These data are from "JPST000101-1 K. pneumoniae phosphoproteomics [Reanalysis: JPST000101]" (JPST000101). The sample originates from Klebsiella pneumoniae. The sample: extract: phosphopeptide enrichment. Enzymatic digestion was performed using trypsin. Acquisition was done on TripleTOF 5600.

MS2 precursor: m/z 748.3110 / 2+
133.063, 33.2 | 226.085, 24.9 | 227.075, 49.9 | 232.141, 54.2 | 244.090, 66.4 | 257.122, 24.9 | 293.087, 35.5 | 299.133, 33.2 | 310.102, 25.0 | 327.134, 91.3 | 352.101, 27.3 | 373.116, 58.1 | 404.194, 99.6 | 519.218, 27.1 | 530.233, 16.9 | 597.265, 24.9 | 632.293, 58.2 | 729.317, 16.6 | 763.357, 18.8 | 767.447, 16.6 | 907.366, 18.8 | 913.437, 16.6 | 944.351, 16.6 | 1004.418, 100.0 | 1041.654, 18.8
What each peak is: b2-H2O 226.085, y2 232.141, b2 244.090, b3-H2O 327.134, internal PC(+57.02)D 373.116, y4 404.194, y5 519.218, y6 632.293, y7-H2O 729.317, y8 907.366, y9 1004.418
Rank 1: DQTFPC(+57.02)DLDGDGR (99%)
Modified residues: carbamidomethylation on C6
Monoisotopic mass: 1494.6045 Da
Error: +2.0 ppm
Explained intensity: 63%
Bond coverage: 7 of 12
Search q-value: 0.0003
Order not shown by the fragments: D1-Q2, T3-F4, C6-D7, G10-D11, G12-R13